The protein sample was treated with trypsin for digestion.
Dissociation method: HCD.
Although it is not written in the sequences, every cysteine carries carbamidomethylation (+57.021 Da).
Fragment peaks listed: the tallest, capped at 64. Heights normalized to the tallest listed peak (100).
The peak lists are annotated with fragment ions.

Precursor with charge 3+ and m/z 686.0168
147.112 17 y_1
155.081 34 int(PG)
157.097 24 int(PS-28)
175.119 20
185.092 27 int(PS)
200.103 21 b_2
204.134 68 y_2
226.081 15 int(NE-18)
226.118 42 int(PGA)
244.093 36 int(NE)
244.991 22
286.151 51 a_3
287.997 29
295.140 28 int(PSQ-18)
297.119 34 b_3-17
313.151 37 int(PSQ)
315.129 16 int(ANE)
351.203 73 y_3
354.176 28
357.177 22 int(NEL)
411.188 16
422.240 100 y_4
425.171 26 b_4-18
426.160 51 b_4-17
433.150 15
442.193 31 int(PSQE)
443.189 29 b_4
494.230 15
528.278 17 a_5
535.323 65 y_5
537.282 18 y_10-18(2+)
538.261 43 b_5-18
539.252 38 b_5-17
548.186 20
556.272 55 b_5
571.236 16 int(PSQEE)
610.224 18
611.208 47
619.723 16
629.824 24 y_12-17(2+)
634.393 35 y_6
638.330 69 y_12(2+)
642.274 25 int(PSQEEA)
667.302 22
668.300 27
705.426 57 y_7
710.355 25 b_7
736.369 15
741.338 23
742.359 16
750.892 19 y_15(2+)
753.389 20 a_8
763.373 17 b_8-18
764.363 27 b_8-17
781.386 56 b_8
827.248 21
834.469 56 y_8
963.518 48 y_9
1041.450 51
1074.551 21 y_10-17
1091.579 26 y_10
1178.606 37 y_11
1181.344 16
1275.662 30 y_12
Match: QANELPGAPSQEEAVIAFGK
Match probability: 99%
Mods: none
Formula: C90H142N24O31
Calculated monoisotopic mass: 2055.0273 Da
Share of listed intensity explained: 79%
Bonds covered: 16 of 19
Observed mass: 2055.029 Da
Order not fixed by the main ion series: Q1-A2, N3-E4, P6-G7